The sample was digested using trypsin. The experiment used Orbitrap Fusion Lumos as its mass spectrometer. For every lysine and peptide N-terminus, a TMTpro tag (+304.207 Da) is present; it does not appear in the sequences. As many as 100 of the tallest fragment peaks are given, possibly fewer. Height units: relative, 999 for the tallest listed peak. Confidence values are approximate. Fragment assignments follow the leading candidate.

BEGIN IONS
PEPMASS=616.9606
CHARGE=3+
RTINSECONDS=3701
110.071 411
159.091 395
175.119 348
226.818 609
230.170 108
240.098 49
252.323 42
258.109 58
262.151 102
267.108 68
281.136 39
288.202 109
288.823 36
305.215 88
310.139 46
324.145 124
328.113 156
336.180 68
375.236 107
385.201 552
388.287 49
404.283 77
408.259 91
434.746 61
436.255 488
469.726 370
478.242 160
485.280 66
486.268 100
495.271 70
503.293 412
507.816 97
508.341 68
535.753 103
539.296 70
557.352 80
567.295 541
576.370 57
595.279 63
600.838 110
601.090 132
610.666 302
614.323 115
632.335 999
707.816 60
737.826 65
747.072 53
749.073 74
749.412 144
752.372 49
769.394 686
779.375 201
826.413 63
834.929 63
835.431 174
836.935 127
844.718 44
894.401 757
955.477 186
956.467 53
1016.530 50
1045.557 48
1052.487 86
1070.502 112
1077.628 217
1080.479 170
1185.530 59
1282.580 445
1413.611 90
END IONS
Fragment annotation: 175.119 = y1 +R, 262.151 = y2 +S, 375.236 = y3 +L, 503.293 = y4 +Q, 632.335 = y5 +E, 769.394 = y6 +H, 385.201 = y6^2, 955.477 = y7 +W, 478.242 = y7^2, 1070.502 = y8 +D, 535.753 = y8^2, 1185.530 = y9 +D, 1282.580 = y10 +P, 1413.611 = y11 +M, 436.255 = b1 +M, 567.295 = b2 +M, 779.375 = b4 +PD, 894.401 = b5 +D, 1080.479 = b6 +W, 737.826 = b9^2 +HEQ, 485.280 = y4-H2O, 486.268 = y4-NH3, 614.323 = y5-H2O, 752.372 = y6-NH3, 469.726 = y7-NH3^2, 1052.487 = y8-H2O, 408.259 = a1, 539.296 = a2, 240.098 = int. EQ-H2O, 258.109 = int. EQ, 267.108 = int. HE, 324.145 = int. WH, 328.113 = int. PDD, 110.071 = imm H, 159.091 = imm W, 305.215 = tag ion
Putative IDs:
* MMPDDWHEQLSR, probability 99%
Elemental formula: C73[13C]7H122N20[15N]2O24S2
Precursor mass error: -1.1 ppm
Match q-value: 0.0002
Observed mass: 1847.860 Da